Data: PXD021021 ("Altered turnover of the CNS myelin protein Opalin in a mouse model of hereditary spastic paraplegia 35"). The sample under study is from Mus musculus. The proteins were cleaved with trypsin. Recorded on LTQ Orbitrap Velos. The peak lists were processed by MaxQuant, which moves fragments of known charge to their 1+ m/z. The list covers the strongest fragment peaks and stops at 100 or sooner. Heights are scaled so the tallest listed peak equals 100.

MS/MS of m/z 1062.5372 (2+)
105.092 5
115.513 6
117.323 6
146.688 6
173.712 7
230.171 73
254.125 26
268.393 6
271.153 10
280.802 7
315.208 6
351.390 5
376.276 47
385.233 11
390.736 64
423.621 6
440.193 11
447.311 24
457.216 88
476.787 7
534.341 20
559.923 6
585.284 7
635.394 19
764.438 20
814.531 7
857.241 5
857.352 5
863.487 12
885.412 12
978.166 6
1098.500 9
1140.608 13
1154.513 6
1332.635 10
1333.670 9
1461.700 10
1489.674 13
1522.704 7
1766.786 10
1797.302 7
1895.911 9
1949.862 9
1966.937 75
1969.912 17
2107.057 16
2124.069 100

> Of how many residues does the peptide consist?
16 residues.

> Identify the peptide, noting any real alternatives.
NRADQWNVNYVETSAK(+229.16) [very high, 99%]

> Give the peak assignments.
230.171: whole tag
254.125: b2-NH3
271.153: b2
376.276: y1
440.193: b4-NH3
447.311: y2
457.216: b4
534.341: y3
585.284: b5
635.394: y4
764.438: y5
863.487: y6
885.412: b7
1098.500: b9
1140.608: y8
1489.674: b12
2124.069: p

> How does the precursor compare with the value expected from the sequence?
The m/z should be 1062.5372 in theory, so the error is 0.0 ppm.

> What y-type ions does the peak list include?
y1, y2, y3, y4, y5, y6 and y8.

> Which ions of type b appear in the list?
b2, b4, b5, b7, b9 and b12.